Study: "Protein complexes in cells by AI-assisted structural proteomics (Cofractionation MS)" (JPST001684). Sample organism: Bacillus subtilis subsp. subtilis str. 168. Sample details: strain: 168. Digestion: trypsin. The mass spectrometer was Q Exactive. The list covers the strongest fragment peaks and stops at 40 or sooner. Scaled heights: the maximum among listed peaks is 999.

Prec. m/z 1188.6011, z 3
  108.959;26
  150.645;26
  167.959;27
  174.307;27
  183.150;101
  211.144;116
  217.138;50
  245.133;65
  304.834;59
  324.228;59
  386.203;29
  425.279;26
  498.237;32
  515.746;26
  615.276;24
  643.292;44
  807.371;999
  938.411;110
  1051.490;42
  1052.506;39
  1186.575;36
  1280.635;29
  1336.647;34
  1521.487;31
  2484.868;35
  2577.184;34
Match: IMTWELSETIAGVIMEPIITGGGILMPPDGYMK 0.60
Precursor neutral mass: 3562.781 Da
Fragment ions:
  108.959;26 [?]
  150.645;26 [?]
  167.959;27 [?]
  174.307;27 [?]
  183.150;101 [int PI-CO]
  211.144;116 [int PI]
  217.138;50 [a2]
  245.133;65 [b2]
  304.834;59 [?]
  324.228;59 [int PII]
  386.203;29 [?]
  425.279;26 [int PIIT]
  498.237;32 [y4]
  515.746;26 [?]
  615.276;24 [?]
  643.292;44 [b5-H2O]
  807.371;999 [y7]
  938.411;110 [y8]
  1051.490;42 [y9]
  1052.506;39 [?]
  1186.575;36 [b10-H2O]
  1280.635;29 [?]
  1336.647;34 [?]
  1521.487;31 [?]
  2484.868;35 [?]
  2577.184;34 [?]